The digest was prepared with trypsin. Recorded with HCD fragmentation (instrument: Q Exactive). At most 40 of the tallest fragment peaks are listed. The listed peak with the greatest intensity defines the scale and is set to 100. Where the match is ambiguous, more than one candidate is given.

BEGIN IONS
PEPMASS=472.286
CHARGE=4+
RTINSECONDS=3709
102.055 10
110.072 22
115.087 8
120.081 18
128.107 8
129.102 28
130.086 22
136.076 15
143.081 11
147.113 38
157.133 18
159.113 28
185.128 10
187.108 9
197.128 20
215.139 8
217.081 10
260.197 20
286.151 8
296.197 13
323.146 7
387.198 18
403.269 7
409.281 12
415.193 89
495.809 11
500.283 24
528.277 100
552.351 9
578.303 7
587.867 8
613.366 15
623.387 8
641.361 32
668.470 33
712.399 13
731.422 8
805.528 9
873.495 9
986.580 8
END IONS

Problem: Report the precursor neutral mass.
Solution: Subtract 1.00728 from the m/z and multiply the result by 4: 1885.115 Da.

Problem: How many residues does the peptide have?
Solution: 17 residues in total.

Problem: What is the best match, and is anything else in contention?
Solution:
1. REEILAAINAHPVVIIK | 99%

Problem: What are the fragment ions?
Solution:
102.055  immonium E
110.072  immonium H
115.087  internal AA-CO
129.102  y1-H2O
130.086  y1-NH3
143.081  internal AA
147.113  y1
157.133  internal LA-CO
185.128  internal LA
197.128  internal PV
260.197  y2
286.151  b2
296.197  internal PVV
323.146  internal NAH
387.198  a3
403.269  y7²⁺
409.281  internal PVVI
415.193  b3
495.809  y9²⁺
500.283  a4
528.277  b4
552.351  y10²⁺
587.867  y11²⁺
613.366  a5
623.387  y12²⁺
641.361  b5
668.470  y6
712.399  b6
805.528  y7

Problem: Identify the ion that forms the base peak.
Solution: At m/z 528.277 the ion is b4, which denotes the first 4 residues (REEI), charge 1+.

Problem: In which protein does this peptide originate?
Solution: Probable ATP-dependent RNA helicase spindle-E (spn-E, Q9VF26), residues 121 to 137; it is shared, with other genes numbering 1.